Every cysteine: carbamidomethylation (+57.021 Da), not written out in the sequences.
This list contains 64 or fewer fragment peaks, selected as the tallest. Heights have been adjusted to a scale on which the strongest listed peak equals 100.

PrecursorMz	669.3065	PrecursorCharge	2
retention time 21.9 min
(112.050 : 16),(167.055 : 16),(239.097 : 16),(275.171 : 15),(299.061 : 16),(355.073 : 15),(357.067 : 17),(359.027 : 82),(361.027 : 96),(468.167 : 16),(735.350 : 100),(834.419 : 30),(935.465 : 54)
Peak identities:
m/z 275.171: y2
m/z 735.350: y6
m/z 834.419: y7
m/z 935.465: y8
Potential peptides:
  EGSETVTETEQK, 0.90
PTMs: none
Calculated mass: 1336.5994 Da
Error: -0.7 ppm
Matched intensity: 41%
Cleavages seen: 4 of 11
Source protein: C3H1-type domain-containing protein (LOC101256158, A0A3Q7J096)
Protein positions: 92-103
Species: Solanum lycopersicum
Measured neutral mass: 1336.598 Da
Order taken from the database: E1-E4, T7-E10, Q11-K12

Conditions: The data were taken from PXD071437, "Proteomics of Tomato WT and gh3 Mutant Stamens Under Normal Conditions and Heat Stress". The sample comes from Solanum lycopersicum. Experimental condition: strain: Micro-Tom; material: stamens from 10 mm floral buds. The peptides result from digestion with trypsin. The instrument was Q Exactive.